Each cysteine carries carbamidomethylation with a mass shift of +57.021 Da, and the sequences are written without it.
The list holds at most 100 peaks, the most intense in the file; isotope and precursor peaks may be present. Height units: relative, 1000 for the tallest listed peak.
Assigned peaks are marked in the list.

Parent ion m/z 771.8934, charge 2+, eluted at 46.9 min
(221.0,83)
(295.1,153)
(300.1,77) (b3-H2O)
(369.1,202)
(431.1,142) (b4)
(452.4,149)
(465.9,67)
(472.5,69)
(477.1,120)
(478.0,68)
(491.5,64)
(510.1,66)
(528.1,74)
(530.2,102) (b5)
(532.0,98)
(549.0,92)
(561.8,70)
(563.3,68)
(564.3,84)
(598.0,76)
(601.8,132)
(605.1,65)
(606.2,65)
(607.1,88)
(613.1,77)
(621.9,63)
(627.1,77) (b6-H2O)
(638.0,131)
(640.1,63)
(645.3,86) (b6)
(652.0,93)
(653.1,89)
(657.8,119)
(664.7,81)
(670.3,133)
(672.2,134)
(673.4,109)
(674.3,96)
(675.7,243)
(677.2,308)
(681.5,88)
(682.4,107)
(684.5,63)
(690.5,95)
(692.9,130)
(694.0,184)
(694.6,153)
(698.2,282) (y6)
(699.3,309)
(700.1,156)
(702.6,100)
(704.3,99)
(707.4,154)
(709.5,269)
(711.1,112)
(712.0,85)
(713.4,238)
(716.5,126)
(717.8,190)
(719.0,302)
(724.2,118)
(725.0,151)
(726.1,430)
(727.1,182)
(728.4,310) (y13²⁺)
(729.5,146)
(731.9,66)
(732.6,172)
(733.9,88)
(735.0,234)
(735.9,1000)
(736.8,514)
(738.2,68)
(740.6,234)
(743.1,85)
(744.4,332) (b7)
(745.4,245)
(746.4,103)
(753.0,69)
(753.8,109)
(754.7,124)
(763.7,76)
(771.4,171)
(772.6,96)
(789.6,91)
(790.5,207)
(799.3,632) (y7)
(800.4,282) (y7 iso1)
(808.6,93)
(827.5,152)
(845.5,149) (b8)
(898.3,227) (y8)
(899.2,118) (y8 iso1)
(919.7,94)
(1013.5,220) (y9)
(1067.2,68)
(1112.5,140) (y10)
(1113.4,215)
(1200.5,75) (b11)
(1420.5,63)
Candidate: STEIVDVTPEEVPK - very high, 99%
Modifications: none | Molecular formula: C67H111N15O26 | Mass error: -6.6 ppm | Intensity explained: 21% | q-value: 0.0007 | Protein: UDP-2,3-diacylglucosamine hydrolase (lpxH, Q88IU7) | Protein positions: 167-180 | Stretches of unproven order: T2-I4, P9-E11, V12-K14

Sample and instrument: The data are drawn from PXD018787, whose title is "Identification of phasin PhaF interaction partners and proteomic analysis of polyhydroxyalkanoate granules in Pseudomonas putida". The specimen is from Pseudomonas putida KT2440. Recorded for this sample: strain: KT2440; material: PHA granules; medium: M63 nitrogen-limited minimal medium with 15 mM sodium octanoate; time: 24 hours; extract: glycerol gradient granule isolation. Digested with trypsin. The spectra come from LTQ Orbitrap Velos, and fragmentation was by CID. Fragments were measured at unit resolution, so match them within 0.5 m/z.